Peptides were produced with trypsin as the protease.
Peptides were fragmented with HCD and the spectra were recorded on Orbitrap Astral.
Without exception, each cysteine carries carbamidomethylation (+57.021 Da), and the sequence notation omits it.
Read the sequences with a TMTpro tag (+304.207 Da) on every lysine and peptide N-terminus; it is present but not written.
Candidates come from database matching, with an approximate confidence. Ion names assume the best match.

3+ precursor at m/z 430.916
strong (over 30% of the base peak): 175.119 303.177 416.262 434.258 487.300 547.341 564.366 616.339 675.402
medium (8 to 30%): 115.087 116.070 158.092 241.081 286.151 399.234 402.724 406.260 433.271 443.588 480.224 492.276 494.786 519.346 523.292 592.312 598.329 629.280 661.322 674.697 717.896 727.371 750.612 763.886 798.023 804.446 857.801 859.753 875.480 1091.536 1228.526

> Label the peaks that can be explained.
175.119 y1 +R; 303.177 y3 +GA; 416.262 y4 +L; 487.300 y5 +A; 616.339 y6 +E; 434.258 b1 +E; 547.341 b2 +L; 675.402 b3 +Q; 804.446 b4 +E; 875.480 b5 +A; 158.092 y1-NH3; 286.151 y3-NH3; 399.234 y4-NH3; 598.329 y6-H2O; 727.371 y7-NH3; 406.260 a1; 519.346 a2

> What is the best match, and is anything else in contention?
- ELQEALGAR 0.99

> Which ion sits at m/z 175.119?
The m/z 175.119 peak is y1, meaning the last residue (R), charge 1+.